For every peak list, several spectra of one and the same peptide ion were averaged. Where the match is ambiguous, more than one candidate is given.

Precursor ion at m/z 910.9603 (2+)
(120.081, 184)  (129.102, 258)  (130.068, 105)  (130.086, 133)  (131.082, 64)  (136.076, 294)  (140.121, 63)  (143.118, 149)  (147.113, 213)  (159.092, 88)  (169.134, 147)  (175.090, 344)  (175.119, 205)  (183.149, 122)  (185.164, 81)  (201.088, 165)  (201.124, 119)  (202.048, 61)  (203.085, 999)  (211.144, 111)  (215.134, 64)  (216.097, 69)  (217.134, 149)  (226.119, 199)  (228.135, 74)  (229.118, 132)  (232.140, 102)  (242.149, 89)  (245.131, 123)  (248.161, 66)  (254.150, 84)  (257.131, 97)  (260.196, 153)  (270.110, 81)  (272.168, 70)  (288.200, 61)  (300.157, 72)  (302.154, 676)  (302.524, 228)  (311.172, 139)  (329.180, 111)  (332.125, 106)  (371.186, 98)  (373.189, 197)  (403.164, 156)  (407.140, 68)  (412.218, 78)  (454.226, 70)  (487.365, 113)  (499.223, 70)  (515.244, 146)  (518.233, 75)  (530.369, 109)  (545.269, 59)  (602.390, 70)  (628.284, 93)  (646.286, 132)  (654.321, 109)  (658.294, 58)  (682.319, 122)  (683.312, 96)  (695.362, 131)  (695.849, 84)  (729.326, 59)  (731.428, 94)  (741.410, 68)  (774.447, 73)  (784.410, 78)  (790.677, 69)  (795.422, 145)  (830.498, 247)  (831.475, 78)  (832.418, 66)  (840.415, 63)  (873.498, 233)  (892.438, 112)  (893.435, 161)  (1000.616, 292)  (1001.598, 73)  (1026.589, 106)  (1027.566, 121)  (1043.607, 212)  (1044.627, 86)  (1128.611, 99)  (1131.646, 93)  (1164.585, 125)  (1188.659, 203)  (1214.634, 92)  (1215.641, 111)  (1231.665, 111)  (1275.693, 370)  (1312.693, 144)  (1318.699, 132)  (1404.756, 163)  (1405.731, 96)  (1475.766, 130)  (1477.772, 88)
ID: MAVAE[Carboxy]SGMGIVEDKVIK - 99%
Mods: carboxylation on E5
Chemical formula: C77H133N19O27S2
Calculated monoisotopic mass: 1819.9060 Da
Protein match: Bifunctional aldehyde-alcohol dehydrogenase AdhE (adhE, P0A9Q7)
Organism: Escherichia coli
Stretches of unproven order: M1-A2, G9-I10, K14-V15
Ions assigned:
mz,ion
203.09,b2
302.15,b3
1275.69,y12
175.09,a2
1000.62,y9
129.10,y1-H2O
830.50,y7
147.11,y1
1188.66,y11
373.19,b4
260.20,y2
130.09,y1-NH3
487.37,y4
731.43,y6
1131.65,y10
242.15,int. AVA
602.39,y5

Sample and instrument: The sample material stems from Escherichia coli. MS2 fragmentation method: HCD.